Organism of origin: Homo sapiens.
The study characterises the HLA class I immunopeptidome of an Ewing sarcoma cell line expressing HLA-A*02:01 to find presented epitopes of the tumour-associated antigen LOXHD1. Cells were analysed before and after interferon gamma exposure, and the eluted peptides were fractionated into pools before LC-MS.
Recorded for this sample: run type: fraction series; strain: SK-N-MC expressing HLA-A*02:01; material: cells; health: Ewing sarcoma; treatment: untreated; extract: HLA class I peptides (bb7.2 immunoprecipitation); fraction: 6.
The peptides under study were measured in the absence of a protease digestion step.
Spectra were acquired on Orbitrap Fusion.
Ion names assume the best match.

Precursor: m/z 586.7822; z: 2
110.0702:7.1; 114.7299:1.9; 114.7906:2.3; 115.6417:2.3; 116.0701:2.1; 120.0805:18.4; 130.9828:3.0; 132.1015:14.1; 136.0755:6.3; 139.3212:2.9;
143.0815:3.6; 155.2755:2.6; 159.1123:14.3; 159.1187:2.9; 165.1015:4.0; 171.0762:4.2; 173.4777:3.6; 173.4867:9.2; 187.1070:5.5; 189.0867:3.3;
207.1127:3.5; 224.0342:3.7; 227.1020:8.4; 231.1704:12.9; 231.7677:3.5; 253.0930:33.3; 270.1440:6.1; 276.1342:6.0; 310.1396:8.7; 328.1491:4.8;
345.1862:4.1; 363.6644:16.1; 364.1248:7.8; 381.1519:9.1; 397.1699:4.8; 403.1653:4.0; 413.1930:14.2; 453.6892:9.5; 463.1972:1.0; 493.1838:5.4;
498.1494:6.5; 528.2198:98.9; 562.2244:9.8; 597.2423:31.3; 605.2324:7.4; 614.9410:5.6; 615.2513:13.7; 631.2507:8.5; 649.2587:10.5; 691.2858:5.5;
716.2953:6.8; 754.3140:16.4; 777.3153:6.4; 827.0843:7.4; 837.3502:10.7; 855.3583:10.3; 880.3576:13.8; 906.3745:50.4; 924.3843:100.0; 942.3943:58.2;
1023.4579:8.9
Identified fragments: y1 (132.10); y2 (231.17); b2 (276.13); b3 (413.19); b4 (528.22); b6 (754.31); b7 (855.36); b8 (942.39); b7-H2O (837.35); b8-H2O (924.38); b9-H2O (1023.46); int(SV-CO) (159.11); int(TS-H2O) (171.08); int(SV) (187.11); int(TS) (189.09); int(PE) (227.10); int(HD) (253.09); int(PET-H2O) (310.14); int(PET) (328.15); int(QHD) (381.15); H immonium (110.07); F immonium (120.08)
Candidates, best first:
1. FQHDPETSVL [very high]
Modified residues: none; Bonds covered: 7 of 9; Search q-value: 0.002; Species: Homo sapiens; Neutral mass: 1171.550 Da; Residues whose order the peaks leave open: F1-Q2, P5-E6